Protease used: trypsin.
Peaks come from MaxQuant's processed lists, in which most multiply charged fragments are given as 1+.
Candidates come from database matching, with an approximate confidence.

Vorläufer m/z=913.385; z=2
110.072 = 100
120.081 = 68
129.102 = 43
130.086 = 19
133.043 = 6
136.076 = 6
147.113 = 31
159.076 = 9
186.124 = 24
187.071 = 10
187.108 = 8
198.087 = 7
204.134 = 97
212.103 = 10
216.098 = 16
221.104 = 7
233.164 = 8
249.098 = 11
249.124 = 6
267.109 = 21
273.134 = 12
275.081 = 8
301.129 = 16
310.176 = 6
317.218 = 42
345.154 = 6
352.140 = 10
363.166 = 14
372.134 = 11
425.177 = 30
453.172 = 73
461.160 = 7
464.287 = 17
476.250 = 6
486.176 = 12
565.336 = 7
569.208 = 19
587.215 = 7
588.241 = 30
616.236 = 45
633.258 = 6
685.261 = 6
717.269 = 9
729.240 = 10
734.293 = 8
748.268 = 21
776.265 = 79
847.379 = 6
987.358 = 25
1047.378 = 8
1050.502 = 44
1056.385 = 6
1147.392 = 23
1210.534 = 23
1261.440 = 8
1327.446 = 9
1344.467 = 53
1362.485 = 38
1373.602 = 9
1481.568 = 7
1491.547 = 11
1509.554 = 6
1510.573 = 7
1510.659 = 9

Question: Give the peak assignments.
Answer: immonium H = 110.072 | y2 = 204.134 | b6 = 776.265 | b4 = 453.172 | immonium F = 120.081 | b11-H2O = 1344.467 | b5 = 616.236 | y9 = 1050.502 | y1-H2O = 129.102 | y3 = 317.218 | b11 = 1362.485 | y1 = 147.113 | a4 = 425.177 | a5 = 588.241 | b8 = 987.358 | y2-H2O = 186.124 | b9 = 1147.392 | y10 = 1210.534 | internal EH = 267.109 | a6 = 748.268 | y1-NH3 = 130.086 | y4 = 464.287 | internal NT = 216.098 | internal HY = 301.129 | internal NTF = 363.166 | internal PNC(+57.02)N = 486.176 | internal HY-CO = 273.134 | internal C(+57.02)PN = 372.134 | internal EH-H2O = 249.098 | b12-H2O = 1491.547 | b2 = 187.071 | internal PN = 212.103 | y12 = 1510.659 | y11 = 1373.602 | a2 = 159.076 | y2-NH3 = 187.108 | internal NC(+57.02) = 275.081 | b10 = 1261.440 | internal PNC(+57.02)NTF = 734.293 | y5 = 565.336 | internal NT-H2O = 198.087 | internal HYC(+57.02) = 461.160 | immonium Y = 136.076 | b12 = 1509.554 | immonium C(cam) = 133.043 | internal TF = 249.124 | internal NTF-H2O = 345.154 | internal NTFI = 476.250

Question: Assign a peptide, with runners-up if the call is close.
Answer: DAEHYC(+57.02)PNC(+57.02)NTFIGK
Match confidence: 99%
Alternative assignments: -

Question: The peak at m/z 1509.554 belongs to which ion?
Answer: The ion b12 accounts for m/z 1509.554: the first 12 residues (DAEHYCPNCNTF), charge 1+.

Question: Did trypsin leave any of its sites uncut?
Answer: None were missed.